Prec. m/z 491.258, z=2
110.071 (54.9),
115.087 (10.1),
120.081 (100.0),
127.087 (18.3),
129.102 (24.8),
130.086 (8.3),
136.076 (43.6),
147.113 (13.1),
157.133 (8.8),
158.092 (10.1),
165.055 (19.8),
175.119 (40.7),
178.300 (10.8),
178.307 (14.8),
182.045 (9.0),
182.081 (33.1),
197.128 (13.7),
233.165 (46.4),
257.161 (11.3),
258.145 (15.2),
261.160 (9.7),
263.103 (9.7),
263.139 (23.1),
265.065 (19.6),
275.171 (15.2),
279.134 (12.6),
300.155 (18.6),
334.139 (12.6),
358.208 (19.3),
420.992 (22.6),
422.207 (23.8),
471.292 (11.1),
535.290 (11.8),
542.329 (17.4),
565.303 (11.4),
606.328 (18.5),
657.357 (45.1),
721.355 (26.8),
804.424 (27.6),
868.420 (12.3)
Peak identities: imm(F) at 120.081, a2 at 233.165, y6-CH4SO at 657.357, y7-CH4SO at 804.424, y6 at 721.355, y1-H2O at 129.102, y3 at 422.207, y3-CH4SO at 358.208, internal DAL at 300.155, y5 at 606.328, y5-CH4SO at 542.329, y2 at 275.171, y2-NH3 at 258.145, y1 at 147.113, internal FDA at 334.139, y7 at 868.420, y4 at 535.290, y2-H2O at 257.161, y4-CH4SO at 471.292, b2 at 261.160, y1-NH3 at 130.086
Rank 1: IFDALM(+15.99)QK
Est. probability: 99%
Modified residues: oxidation on M6; Molecular formula: C44H72N10O13S; Matched intensity: 56%; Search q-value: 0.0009; Protein match: C-type lectin domain-containing protein (O3P69_020344, A0AAW0TM25); Taxon: Scylla paramamosain; Neutral mass: 980.501 Da; Residues the ladder does not order: none

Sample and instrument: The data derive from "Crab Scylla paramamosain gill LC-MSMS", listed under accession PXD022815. Species: Scylla paramamosain. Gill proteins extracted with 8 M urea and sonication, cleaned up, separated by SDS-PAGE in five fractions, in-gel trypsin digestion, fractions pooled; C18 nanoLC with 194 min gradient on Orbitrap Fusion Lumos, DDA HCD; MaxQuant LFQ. The digest was prepared with trypsin. Instrument = Orbitrap Fusion Lumos; fragmentation = HCD.